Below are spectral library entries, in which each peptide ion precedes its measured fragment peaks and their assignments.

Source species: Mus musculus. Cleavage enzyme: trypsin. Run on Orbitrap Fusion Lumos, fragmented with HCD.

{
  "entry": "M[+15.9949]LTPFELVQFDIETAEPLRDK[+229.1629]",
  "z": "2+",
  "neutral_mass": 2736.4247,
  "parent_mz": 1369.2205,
  "peak_list": {"120.081": [8, "immonium F"],"169.133": 13,"178.199": 27,"178.206": 16,"197.128": [42, "b2-CH4SO"],"217.133": [40, "int PF-CO"],"230.170": [34, "cleaved tag"],"233.132": [16, "a2"],"243.134": [7, "int EL"],"245.128": [41, "int PF"],"261.127": [67, "b2"],"277.118": [11, "int FE"],"298.176": [13, "b3-CH4SO"],"328.166": [7, "int TPF-H2O"],"346.176": [16, "int TPF"],"362.175": [26, "b3"],"374.171": [95, "int PFE"],"376.276": [53, "y1"],"390.202": [6, "int FEL"],"457.208": 9,"459.261": [12, "int LTPF"],"475.219": [15, "int TPFE"],"487.255": [60, "int PFEL"],"491.303": [10, "y2"],"547.284": 7,"558.329": 10,"570.292": 15,"579.837": 6,"586.324": [16, "int PFELV"],"588.303": 11,"647.403": [7, "y3"],"671.339": [7, "b6-CH4SO"],"700.901": [30, "y10²⁺"],"717.328": [7, "b6-H2O"],"840.514": [35, "y5-NH3"],"857.541": [98, "y5"],"895.977": [12, "y13²⁺"],"945.510": [7, "y14²⁺"],"969.555": [7, "y6-NH3"],"986.584": [17, "y6"],"1002.056": [8, "y15²⁺"],"1025.525": 9,"1043.538": 8,"1057.620": [26, "y7"],"1066.573": [7, "y16²⁺"],"1141.641": [8, "y8-NH3"],"1158.668": [51, "y8"],"1179.633": [7, "y18-H2O²⁺"],"1188.636": [39, "y18²⁺"],"1239.160": [8, "y19²⁺"],"1269.698": [7, "y9-H2O"],"1287.711": [41, "y9"],"1337.224": [8, "parent-CH4SO²⁺"],"1400.794": [100, "y10"],"1415.680": 9,"1498.796": [13, "y11-NH3"],"1515.821": [53, "y11"],"1645.856": [7, "y12-NH3"],"1662.889": [68, "y12"],"1756.892": 7,"1772.937": [20, "y13-H2O"],"1773.923": [31, "y13-NH3"],"1790.948": [65, "y13"],"1890.017": [57, "y14"]}
}
Match confidence: very high

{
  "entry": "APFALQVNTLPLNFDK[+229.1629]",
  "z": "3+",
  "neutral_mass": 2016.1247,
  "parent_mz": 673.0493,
  "peak_list": {"120.081": [19, "immonium F"],"136.076": 9,"141.102": [9, "a2"],"169.097": [9, "b2"],"178.198": 9,"178.205": 17,"183.149": [43, "int LP-CO"],"198.087": [7, "int NT-H2O"],"211.144": [19, "int LP"],"216.098": [6, "int NT"],"217.133": [7, "int PF-CO"],"228.134": [7, "int QV"],"230.170": [48, "cleaved tag"],"234.123": 5,"242.150": [6, "int LQ"],"245.128": [12, "int PF"],"297.156": 7,"313.187": [6, "int ALQ"],"316.166": [37, "b3"],"325.187": [20, "int PLN"],"346.124": 10,"376.276": [100, "y1"],"387.203": [16, "b4"],"401.254": 6,"429.250": [15, "int PFAL"],"471.757": 6,"472.257": [9, "int PLNF"],"472.291": [10, "a5"],"473.328": 6,"491.303": [65, "y2"],"500.287": [16, "b5"],"502.282": 8,"504.334": 11,"517.313": 6,"557.308": [17, "int PFALQ"],"564.280": 6,"564.782": 7,"588.330": 9,"616.325": 49,"628.345": [27, "b6"],"638.371": [48, "y3"],"656.376": [9, "int PFALQV"],"701.413": 5,"727.413": [18, "b7"],"729.409": 9,"731.462": 5,"735.387": [14, "y4-NH3"],"752.413": [66, "y4"],"763.382": 7,"800.447": 5,"841.455": [8, "b8"],"842.459": 8,"848.470": [6, "y5-NH3"],"865.497": [19, "y5"],"876.467": 6,"887.550": 9,"924.493": [11, "b9-H2O"],"925.491": [12, "b9-H2O M+1"],"942.504": [6, "b9"],"943.506": 9,"945.523": [12, "y6-NH3"],"962.549": [47, "y6"],"988.598": 6,"989.600": 7}
}
Match confidence: very high